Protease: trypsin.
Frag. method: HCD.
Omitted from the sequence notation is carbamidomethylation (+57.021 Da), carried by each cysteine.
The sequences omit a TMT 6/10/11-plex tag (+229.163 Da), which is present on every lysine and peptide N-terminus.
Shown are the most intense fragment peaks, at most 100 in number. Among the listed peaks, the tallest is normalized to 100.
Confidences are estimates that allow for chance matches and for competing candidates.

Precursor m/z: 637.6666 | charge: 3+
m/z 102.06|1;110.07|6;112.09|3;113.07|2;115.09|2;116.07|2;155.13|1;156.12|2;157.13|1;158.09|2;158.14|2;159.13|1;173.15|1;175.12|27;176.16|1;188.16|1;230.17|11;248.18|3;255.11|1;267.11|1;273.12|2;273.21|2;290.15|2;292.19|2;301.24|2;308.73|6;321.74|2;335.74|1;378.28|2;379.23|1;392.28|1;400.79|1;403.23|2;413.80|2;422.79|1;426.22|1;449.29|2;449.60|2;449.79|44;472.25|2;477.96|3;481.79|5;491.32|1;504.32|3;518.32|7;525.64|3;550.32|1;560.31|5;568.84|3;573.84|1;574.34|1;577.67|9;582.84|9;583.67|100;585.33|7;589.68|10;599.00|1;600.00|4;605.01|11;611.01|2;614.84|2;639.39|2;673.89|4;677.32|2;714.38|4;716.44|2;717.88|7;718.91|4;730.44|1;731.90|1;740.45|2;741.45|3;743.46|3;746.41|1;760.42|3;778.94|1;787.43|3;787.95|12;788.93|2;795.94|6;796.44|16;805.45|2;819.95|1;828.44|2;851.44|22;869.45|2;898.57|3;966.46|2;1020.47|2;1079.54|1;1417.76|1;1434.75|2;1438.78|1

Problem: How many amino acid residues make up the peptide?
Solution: It contains 11 residues.

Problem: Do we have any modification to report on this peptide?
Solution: Yep: oxidation on M1 and phosphorylation on S8.

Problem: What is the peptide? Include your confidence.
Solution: M[Oxidation]KLDHELS[Phospho]LDR (confidence 99%)

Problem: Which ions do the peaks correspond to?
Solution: imm E (102.06); imm H (110.07); imm R-17 (112.09); y1-17 (158.09); y1 (175.12); whole tag (230.17); y2-17 (273.12); y2 (290.15); y3 (403.23); y7-98(2+) (426.22); y4-98 (472.25); b4(2+) (481.79); b5(2+) (550.32); y5-98 (585.33); precursor-98(3+) (605.01); b6(2+) (614.84); y6-98 (714.38); y10-98(2+) (718.91); b10-98(2+) (819.95); y7-98 (851.44); b4-64 (898.57); y8-98 (966.46); y9-98 (1079.54)

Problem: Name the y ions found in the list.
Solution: y1, y2 and y3.